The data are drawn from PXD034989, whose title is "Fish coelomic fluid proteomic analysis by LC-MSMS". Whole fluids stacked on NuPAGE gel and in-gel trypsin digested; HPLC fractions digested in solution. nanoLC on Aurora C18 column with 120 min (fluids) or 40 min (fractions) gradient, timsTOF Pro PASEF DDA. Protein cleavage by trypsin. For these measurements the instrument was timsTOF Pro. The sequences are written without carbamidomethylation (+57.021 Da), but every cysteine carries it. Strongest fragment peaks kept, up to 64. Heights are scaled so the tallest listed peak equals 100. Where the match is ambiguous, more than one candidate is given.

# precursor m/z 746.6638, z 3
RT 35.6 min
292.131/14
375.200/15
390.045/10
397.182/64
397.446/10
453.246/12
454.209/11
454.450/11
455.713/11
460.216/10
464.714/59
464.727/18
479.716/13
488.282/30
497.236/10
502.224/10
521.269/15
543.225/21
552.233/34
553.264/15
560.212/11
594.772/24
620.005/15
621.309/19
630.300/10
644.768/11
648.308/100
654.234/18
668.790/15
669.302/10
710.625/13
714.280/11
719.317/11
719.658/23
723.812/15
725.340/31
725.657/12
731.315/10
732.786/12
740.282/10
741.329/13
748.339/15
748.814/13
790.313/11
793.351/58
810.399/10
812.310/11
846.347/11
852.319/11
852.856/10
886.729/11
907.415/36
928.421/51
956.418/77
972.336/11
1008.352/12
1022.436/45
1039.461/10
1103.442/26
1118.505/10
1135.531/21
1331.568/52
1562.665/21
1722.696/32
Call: RPHETGDYM[Oxidation]LDCVCLGNGK (secure, 99%)
Mods: oxidation on M9
Formula: C91H144N28O32S3
Theoretical neutral mass: 2236.9664 Da
Backbone bonds with an ion: 9 of 18
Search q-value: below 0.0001
Ion assignments:
375.200,y4
397.182,b7^2
454.209,y8^2
488.282,y5
543.225,b9-18^2
552.233,b9^2
621.309,b5
648.308,y6
793.351,b7
907.415,y8
928.421,a8
956.418,b8
1022.436,y9
1039.461,b9-64
1103.442,b9
1118.505,y10-17
1135.531,y10
1331.568,b11